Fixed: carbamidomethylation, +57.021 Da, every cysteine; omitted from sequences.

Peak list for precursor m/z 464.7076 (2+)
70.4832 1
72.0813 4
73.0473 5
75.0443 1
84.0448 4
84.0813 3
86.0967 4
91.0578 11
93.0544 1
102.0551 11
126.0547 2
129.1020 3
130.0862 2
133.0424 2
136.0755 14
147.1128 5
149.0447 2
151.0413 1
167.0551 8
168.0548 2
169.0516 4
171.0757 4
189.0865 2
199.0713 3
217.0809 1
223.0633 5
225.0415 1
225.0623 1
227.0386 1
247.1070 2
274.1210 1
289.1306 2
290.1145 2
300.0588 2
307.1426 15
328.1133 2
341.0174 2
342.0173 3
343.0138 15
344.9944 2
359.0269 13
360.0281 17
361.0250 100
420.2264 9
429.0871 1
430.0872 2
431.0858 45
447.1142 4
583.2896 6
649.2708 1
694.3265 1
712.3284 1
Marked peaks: 147.1128 (y1), 307.1426 (y2), 420.2264 (y3), 583.2896 (y4), 712.3284 (y5), 217.0809 (b2), 129.1020 (y1-H2O), 130.0862 (y1-NH3), 289.1306 (y2-H2O), 290.1145 (y2-NH3), 694.3265 (y5-H2O), 199.0713 (b2-H2O), 328.1133 (b3-H2O), 102.0551 (a1), 189.0865 (a2), 84.0448 (imm(E-H2O)), 84.0813 (imm(K-NH3)), 86.0967 (imm(L/I)), 133.0424 (imm(C(cam))), 136.0755 (imm(Y))
Best match: ESEYLCK
Confidence: 0.99
Modified residues: only the fixed ones
Elemental formula: C39H61N9O15S
Monoisotopic mass: 927.4008 Da
Precursor mass error: -0.1 ppm
Bonds covered: 5 of 6
Source protein: T9SS type B sorting domain-containing protein (Fjoh_4934, A5FA40)
Location: 555-561
Protein's organism: Flavobacterium johnsoniae
Measured neutral mass: 927.401 Da
Specificity: one end was not made by the enzyme
Order taken from the database: E1-S2

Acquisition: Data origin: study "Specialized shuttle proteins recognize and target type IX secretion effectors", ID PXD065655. The biological material was derived from Flavobacterium johnsoniae. Conditions of this sample: strain: CJ1827 (streptomycin-resistant derivative of ATCC 17061); material: cell lysate; medium: Casitone Yeast Extract (CYE); extract: anti-GFP co-immunoprecipitation after DSSO cross-linking. Protease used: trypsin. Instrument: Q Exactive Plus. Fragment m/z values are singly charged equivalents where a charge could be assigned, and as recorded otherwise.